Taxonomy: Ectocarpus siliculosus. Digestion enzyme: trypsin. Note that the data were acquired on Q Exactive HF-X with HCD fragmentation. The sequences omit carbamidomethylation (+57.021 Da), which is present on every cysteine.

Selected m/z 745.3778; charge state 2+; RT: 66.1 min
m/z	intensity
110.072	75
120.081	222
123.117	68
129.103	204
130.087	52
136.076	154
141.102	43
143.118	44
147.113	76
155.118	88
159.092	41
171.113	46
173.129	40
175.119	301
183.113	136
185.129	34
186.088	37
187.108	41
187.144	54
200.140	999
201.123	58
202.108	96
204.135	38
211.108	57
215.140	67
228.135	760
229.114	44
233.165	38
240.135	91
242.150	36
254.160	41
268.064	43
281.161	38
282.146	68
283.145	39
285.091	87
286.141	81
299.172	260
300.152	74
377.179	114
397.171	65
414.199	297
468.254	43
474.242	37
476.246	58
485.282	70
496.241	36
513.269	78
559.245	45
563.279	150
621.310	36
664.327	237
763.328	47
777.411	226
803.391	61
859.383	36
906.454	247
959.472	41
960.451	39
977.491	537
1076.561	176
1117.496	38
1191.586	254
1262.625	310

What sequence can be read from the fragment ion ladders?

The precursor at m/z 745.3778 with charge 2+ has a neutral mass of 1488.741 Da.

y ladder, starting at 19.018 for water plus a proton, read from the C-terminus:
y1 175.119: +156.101 = R
y3 377.179: +202.060 = a gap consistent with A + M, or D + S
y4 476.246: +99.067 = V
y5 563.279: +87.033 = S
y6 664.327: +101.048 = T
y7 777.411: +113.084 = L/I
y8 906.454: +129.043 = E
y9 977.491: +71.037 = A
y10 1076.561: +99.070 = V
y11 1191.586: +115.025 = D
y12 1262.625: +71.039 = A
How far from the last y ion to MH+? 227.12 = a gap consistent with A + R, or L/I + N, or Q + V

Reading the b ions from the N-terminus, with a proton (1.007) as the start:
b2 228.135: +227.128 = a gap consistent with A + R, or L/I + N, or Q + V
b3 299.172: +71.037 = A
b4 414.199: +115.027 = D
b5 513.269: +99.070 = V

These singly charged ions give only part of the sequence: <227.128>ADVAELTSV<202.060>R. I and L are not distinguished.

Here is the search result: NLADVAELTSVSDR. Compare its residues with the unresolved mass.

227.128 = NL (calculated 227.127)
202.060 = SD (calculated 202.059)
Calculated mass 1488.742 Da; observed 1488.741 Da.

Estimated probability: 99%
Assignments: y1 +R (175.12), y3 +SD (377.18), y4 +V (476.25), y5 +S (563.28), y6 +T (664.33), y7 +L (777.41), y8 +E (906.45), y9 +A (977.49), y10 +V (1076.56), y11 +D (1191.59), y12 +A (1262.63), b2 +NL (228.14), b3 +A (299.17), b4 +D (414.20), b5 +V (513.27), y9-H2O (959.47), b2-NH3 (211.11), b3-H2O (281.16), b3-NH3 (282.15), b4-NH3 (397.17), b5-NH3 (496.24), a2 (200.14), int. VA-CO (143.12), int. VA (171.11), int. LA (185.13), int. SV (187.11), int. LT-CO (187.14), int. LT (215.14), int. ADV (286.14)